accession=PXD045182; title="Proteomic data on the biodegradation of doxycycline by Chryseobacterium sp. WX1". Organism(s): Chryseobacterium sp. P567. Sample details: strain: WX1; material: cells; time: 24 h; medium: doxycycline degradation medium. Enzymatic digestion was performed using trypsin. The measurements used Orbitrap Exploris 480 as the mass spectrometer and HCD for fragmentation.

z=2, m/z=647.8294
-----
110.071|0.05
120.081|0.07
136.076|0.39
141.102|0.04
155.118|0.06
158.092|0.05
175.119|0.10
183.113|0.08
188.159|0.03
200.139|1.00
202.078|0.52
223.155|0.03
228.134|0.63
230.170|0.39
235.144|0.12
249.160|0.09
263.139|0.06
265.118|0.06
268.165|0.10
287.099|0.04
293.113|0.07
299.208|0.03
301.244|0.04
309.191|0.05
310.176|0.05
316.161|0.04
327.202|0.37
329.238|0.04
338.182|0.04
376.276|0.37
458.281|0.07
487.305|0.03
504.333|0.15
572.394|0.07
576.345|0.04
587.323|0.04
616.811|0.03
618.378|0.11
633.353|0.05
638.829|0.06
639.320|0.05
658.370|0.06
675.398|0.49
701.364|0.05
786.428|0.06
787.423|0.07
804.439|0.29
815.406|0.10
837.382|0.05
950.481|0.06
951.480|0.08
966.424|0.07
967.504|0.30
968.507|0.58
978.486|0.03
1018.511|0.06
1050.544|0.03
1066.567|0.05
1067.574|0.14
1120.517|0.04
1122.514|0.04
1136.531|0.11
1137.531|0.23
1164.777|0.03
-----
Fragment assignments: 175.119 is y1 +R; 837.382 is y7; 966.424 is y8 +E; 329.238 is b1 +[TMT6plex]-V; 458.281 is b2 +E; 587.323 is b3 +E; 701.364 is b4 +N; 815.406 is b5 +N; 158.092 is y1-NH3; 316.161 is y3-NH3; 301.244 is a1; 638.829 is prec-H2O²⁺; 639.320 is prec-NH3²⁺; 120.081 is imm F; 230.170 is whole tag
Best match: [TMT6plex]-VEENNFGTR
Confidence in the match: 0.90
Molecular formula: C52[13C]4H88N15[15N]O19; Matched intensity: 14%; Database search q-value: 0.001; Stretches of unproven order: F6-T8